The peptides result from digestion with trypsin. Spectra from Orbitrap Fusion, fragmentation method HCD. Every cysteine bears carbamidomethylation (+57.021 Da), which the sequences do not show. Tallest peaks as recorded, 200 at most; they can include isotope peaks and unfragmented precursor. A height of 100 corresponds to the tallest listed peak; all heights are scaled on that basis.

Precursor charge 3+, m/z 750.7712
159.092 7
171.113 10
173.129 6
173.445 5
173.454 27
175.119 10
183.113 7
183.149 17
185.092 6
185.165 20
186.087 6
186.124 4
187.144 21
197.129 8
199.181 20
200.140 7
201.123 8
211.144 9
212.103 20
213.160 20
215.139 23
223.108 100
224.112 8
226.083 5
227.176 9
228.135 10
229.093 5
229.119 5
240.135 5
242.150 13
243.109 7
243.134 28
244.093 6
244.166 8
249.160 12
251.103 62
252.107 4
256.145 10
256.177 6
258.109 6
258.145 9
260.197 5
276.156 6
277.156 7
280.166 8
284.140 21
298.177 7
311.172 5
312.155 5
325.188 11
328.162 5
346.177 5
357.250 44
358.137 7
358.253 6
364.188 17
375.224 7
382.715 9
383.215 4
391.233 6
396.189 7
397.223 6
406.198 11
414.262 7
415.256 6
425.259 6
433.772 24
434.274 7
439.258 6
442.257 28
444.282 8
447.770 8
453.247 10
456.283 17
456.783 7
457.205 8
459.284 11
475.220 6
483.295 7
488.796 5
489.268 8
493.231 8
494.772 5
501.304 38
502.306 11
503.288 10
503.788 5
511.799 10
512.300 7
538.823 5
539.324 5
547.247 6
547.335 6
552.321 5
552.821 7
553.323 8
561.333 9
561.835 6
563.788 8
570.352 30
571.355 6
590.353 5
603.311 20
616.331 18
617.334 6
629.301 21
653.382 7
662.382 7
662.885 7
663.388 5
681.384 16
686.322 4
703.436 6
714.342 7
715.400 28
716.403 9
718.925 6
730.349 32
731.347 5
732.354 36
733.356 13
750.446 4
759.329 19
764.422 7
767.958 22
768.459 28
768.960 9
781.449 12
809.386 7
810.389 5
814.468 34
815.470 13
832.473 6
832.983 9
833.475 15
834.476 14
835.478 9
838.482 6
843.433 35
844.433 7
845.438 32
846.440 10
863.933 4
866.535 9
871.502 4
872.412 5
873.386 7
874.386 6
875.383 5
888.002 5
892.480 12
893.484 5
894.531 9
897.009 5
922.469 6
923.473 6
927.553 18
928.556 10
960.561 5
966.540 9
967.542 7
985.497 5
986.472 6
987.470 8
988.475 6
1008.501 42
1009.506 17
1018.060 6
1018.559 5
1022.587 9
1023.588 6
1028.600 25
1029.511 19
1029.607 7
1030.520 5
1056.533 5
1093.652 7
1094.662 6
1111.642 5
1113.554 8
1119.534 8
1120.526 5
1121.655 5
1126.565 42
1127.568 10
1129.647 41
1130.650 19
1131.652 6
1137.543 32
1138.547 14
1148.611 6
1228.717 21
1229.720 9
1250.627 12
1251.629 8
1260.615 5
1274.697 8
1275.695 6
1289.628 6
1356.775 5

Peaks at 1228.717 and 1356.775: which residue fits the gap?
The observed gap, 128.058, agrees with the residue mass of glutamine (Q), 128.059.

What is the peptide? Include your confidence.
* RVWKPNLQVTTLVVN(deam)GSPIK (0.99)

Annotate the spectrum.
159.092 imm W, 242.150 y5-H2O^2+, 256.177 b2, 260.197 y2, 280.166 int. SPI-H2O, 298.177 int. SPI, 325.188 int. PNL, 357.250 y3, 358.253 y3 13C, 382.715 b6-NH3^2+, 383.215 b6-NH3^2+ 13C, 414.262 a3, 415.256 int. VTTL, 439.258 b7-NH3^2+, 442.257 b3, 444.282 y4, 447.770 b7^2+, 453.247 int. PNLQ, 483.295 y5-H2O, 501.304 y5, 502.306 y5 13C, 503.288 b8-NH3^2+, 503.788 b8-NH3^2+ 13C, 511.799 b8^2+, 512.300 b8^2+ 13C, 552.821 b9-NH3^2+, 553.323 b4-NH3, 561.333 b9^2+, 561.835 b9^2+ 13C, 570.352 b4, 571.355 b4 13C, 616.331 y6, 617.334 y6 13C, 653.382 b11-H2O^2+, 662.382 b11^2+, 662.885 b11^2+ 13C, 663.388 b11^2+ 13C2, 715.400 y7, 716.403 y7 13C, 718.925 b12^2+, 764.422 b6-NH3, 768.459 b13^2+, 768.960 b13^2+ 13C, 781.449 b6, 814.468 y8, 815.470 y8 13C, 832.473 y16-NH3^2+, 866.535 a7, 894.531 b7, 927.553 y9, 928.556 y9 13C, 1022.587 b8, 1023.588 b8 13C, 1028.600 y10, 1029.607 y10 13C, 1111.642 y11-H2O, 1121.655 b9, 1129.647 y11, 1130.650 y11 13C, 1131.652 y11 13C2, 1228.717 y12, 1229.720 y12 13C, 1356.775 y13

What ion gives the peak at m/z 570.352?
The ion at m/z 570.352 is b4, corresponding to the first 4 residues (RVWK), charge 1+.

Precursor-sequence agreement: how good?
+1.0 ppm, based on a calculated m/z of 750.7705.

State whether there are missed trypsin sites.
The enzyme failed to cut after R1, giving a count of 1.

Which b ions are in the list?
b2, b3, b4, b6, b7, b8, b9, b11, b12 and b13.